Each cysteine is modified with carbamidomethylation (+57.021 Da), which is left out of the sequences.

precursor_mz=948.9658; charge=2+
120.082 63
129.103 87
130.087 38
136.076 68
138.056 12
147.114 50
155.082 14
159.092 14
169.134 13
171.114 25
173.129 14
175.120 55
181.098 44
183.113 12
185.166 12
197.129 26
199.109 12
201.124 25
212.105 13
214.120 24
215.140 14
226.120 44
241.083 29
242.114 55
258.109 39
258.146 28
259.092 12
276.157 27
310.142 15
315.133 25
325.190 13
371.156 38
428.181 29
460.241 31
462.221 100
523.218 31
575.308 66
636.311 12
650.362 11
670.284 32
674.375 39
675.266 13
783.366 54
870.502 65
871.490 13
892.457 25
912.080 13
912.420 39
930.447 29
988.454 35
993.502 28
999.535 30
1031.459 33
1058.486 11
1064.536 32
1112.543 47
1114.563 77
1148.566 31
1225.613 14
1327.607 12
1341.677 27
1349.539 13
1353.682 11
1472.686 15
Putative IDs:
#1 [Acetyl]-AQEGQNIDEPVVIGEEK (0.99)
Modifications: acetylation on the N-terminus
Calculated mass: 1895.9113 Da
Error: +3.1 ppm
Intensity explained: 45%
Bond coverage: 13 of 16
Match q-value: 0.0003
Order taken from the database: A1-Q2, P10-V11, G14-E15
What each peak is: 462.22 -> y4 | 129.10 -> y1-H2O | 1114.56 -> y10 | 575.31 -> y5 | 870.50 -> y8 | 242.11 -> b2 | 783.37 -> b7 | 147.11 -> y1 | 674.38 -> y6 | 371.16 -> b3 | 130.09 -> y1-NH3 | 670.28 -> b6 | 999.54 -> y9 | 428.18 -> b4 | 258.15 -> y2-H2O | 1341.68 -> y12 | 276.16 -> y2 | 315.13 -> int QEG | 214.12 -> a2

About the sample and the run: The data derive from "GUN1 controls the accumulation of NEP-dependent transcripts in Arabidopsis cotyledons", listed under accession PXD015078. The biological material was derived from Arabidopsis thaliana. Recorded for this sample: strain: Col-0; genotype: wild type; material: seedlings (cotyledons); treatment: none (no lincomycin); time: 6 days after sowing; extract: soluble protein fraction. Digestion was done with trypsin. Recorded on Q Exactive.